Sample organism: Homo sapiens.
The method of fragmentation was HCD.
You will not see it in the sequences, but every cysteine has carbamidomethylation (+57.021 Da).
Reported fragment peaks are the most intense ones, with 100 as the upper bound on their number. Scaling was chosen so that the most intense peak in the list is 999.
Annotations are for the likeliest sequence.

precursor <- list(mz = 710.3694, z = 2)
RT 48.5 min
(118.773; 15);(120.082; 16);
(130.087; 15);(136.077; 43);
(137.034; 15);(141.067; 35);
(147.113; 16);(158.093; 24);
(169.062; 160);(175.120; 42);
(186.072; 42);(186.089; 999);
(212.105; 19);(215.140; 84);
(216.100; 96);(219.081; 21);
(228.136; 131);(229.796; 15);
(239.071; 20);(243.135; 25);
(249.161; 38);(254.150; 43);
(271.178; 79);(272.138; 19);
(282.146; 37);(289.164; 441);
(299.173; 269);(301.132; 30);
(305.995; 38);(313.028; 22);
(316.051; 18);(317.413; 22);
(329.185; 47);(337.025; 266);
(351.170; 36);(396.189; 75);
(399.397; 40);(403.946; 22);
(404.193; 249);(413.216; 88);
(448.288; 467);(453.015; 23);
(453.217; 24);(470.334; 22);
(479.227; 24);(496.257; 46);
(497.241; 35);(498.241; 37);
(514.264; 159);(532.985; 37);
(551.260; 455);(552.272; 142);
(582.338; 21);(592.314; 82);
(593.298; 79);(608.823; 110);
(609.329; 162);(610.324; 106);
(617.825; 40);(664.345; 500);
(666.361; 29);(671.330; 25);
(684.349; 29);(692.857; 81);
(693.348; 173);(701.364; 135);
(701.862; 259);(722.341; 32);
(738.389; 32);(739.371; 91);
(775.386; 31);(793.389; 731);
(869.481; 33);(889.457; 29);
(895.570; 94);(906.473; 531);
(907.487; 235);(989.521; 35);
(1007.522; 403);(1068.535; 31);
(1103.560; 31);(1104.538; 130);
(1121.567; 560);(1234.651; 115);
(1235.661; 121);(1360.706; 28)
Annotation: 175.120 is y1 +R, 289.164 is y2 +N, 404.193 is y3 +D, 551.260 is y4 +F, 664.345 is y5 +L, 793.389 is y6 +E, 906.473 is y7 +L, 1007.522 is y8 +T, 1121.567 is y9 +N, 1234.651 is y10 +L, 617.825 is y10^2+, 186.089 is b2 +AN, 299.173 is b3 +L, 413.216 is b4 +N, 514.264 is b5 +T, 869.481 is b8 +LEL, 272.138 is y2-NH3, 775.386 is y6-H2O, 1103.560 is y9-H2O, 1104.538 is y9-NH3, 608.823 is y10-H2O^2+, 169.062 is b2-NH3, 282.146 is b3-NH3, 396.189 is b4-NH3, 496.257 is b5-H2O, 497.241 is b5-NH3, 610.324 is b6-NH3, 738.389 is b7-H2O, 739.371 is b7-NH3, 158.093 is a2, 271.178 is a3, 701.364 is precursor-H2O^2+, 701.862 is precursor-NH3^2+, 215.140 is internal TL, 216.100 is internal NT, 228.136 is internal NL, 243.135 is internal LE, 329.185 is internal LNT, 120.082 is Imm-F, 609.329 is y10-H2O^2+ 13C, 1235.661 is y10 13C
Likeliest peptide: ANLNTLELFDNR
Confidence: 99%
Other contenders: none
Precursor error: +6.2 ppm; Matched intensity: 75%; Cleavages seen: 10 of 11; Source protein: Leucine-rich repeat-containing protein 4C (LRRC4C, Q9HCJ2); Taxon: Homo sapiens; Residues the ladder does not order: A1-N2